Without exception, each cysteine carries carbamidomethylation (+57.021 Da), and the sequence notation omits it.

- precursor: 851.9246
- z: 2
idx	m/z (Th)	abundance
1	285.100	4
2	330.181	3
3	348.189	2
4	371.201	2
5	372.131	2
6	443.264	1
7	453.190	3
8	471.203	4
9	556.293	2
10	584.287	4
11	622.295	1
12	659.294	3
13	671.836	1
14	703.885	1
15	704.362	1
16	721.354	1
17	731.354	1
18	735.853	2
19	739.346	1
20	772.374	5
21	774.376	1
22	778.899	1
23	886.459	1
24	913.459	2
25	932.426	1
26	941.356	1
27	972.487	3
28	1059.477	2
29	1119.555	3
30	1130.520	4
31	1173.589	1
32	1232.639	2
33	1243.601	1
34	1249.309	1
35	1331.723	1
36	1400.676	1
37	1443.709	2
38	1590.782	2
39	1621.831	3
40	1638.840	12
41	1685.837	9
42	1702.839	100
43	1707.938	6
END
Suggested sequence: M(+15.99)HSVLFSILQCHSK [confident]
Modifications: oxidation on M1 | Molecular formula: C74H119N21O21S2 | Calculated monoisotopic mass: 1701.8331 Da | Share of listed intensity explained: 67% | Backbone bonds with an ion: 8 of 13 | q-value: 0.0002 | Protein: URB2 ribosome biogenesis 2 homolog (S. cerevisiae) (Urb2, E9Q7L1) | Observed mass: 1701.835 Da | Order taken from the database: M1-H2, S7-I8, Q10-C11, H12-K14
Interpreted peaks: {"285.100": "b2+", "371.201": "y3+", "372.131": "b3+", "453.190": "b4-H2O+", "471.203": "b4+", "584.287": "b5+", "659.294": "y5+", "731.354": "b6+", "772.374": "y6+", "913.459": "b8-H2O+", "972.487": "y8+", "1119.555": "y9+", "1232.639": "y10+", "1331.723": "y11+", "1702.839": "prec+"}

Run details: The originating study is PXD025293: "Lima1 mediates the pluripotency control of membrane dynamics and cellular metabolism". The sample under study is from Mus musculus. Sample conditions: treatment: proximity-dependent biotinylation of Lima1 interactors; extract: anti-biotin antibody enrichment of biotinylated peptides. The peptides result from digestion with trypsin. The mass spectrometer was timsTOF Pro. Charge deconvolution was applied to those fragments whose charge was readable.